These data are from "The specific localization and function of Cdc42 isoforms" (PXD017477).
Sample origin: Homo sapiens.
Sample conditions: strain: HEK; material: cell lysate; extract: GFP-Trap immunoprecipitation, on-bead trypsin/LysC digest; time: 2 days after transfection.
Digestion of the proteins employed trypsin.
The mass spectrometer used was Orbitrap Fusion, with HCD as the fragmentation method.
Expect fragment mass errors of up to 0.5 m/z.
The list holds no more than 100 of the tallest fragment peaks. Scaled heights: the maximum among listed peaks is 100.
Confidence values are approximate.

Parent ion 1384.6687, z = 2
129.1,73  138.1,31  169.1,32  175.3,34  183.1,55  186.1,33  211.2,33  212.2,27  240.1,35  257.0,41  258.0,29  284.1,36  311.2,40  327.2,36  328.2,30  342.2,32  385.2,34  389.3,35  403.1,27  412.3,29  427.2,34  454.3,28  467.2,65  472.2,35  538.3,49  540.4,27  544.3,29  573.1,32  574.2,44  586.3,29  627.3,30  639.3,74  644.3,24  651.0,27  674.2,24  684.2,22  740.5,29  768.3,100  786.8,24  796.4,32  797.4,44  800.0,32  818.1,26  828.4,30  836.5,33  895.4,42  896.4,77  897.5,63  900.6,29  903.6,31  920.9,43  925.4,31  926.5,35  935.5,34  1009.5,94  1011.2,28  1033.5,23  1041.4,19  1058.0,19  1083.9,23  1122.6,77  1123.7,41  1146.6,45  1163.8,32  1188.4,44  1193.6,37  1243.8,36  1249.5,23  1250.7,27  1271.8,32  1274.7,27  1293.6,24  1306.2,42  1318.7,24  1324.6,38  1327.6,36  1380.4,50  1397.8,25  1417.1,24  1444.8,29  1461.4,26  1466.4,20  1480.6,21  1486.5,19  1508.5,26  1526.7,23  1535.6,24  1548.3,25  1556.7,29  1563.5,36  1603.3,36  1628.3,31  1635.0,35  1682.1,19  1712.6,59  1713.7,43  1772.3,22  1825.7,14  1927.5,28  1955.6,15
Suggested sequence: TNQQTAGLEIMEQMALLQETAYER, very high, 99%
Error: +2.6 ppm
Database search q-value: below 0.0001
Protein: Conserved oligomeric Golgi complex subunit 6 (COG6, Q9Y2V7)
Taxon: Homo sapiens
Precursor neutral mass: 2767.323 Da
Order not shown by the fragments: T1-Q4, G7-I10, M11-Q13, Y22-E23
Interpreted peaks: y(1) = 175.3, y(3) = 467.2, y(4) = 538.3, y(5) = 639.3, y(6) = 768.3, y(7) = 896.4, y(8) = 1009.5, y(9) = 1122.6, y(10) = 1193.6, y(11) = 1324.6, y(14) = 1712.6, b(4) = 472.2, b(5) = 573.1, b(6) = 644.3, b(13) = 1444.8, b(4)-H2O = 454.3, b(6)-NH3 = 627.3, b(7)-NH3 = 684.2, b(8)-H2O = 796.4, b(9)-H2O = 925.4, y(9) M+1 = 1123.7, y(14) M+1 = 1713.7